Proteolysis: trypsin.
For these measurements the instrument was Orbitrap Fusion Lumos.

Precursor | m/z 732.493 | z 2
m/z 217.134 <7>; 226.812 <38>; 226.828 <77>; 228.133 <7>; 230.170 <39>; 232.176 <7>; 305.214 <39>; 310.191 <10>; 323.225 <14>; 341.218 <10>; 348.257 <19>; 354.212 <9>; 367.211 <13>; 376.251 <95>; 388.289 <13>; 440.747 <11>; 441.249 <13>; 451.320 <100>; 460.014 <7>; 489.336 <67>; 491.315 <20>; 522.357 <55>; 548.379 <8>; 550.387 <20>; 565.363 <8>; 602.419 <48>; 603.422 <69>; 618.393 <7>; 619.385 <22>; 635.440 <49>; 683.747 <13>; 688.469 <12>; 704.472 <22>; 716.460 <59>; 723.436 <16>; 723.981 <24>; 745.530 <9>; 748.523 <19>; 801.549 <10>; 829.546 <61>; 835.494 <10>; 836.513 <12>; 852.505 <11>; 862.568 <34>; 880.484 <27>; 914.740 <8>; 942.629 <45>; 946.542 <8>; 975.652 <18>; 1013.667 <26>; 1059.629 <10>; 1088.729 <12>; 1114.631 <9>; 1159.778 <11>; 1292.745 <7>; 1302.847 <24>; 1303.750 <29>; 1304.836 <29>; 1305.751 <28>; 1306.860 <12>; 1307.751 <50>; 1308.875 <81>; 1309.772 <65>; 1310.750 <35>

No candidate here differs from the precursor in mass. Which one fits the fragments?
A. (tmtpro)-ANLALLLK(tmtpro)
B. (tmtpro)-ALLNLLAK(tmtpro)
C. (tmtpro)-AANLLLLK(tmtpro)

(tmtpro)-ALLNLLAK(tmtpro), choice B. The number of matched b and y ions is 4 for A, 14 for B and 4 for C.

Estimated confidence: confident
Matched peaks: {"228.133": "int LN", "305.214": "whole tag", "341.218": "int LLN", "348.257": "a1", "376.251": "b1", "451.320": "y1", "489.336": "b2", "522.357": "y2", "602.419": "b3", "635.440": "y3", "688.469": "a4", "716.460": "b4", "723.981": "parent-NH3++", "748.523": "y4", "801.549": "a5", "829.546": "b5", "862.568": "y5", "942.629": "b6", "975.652": "y6", "1013.667": "b7", "1088.729": "y7"}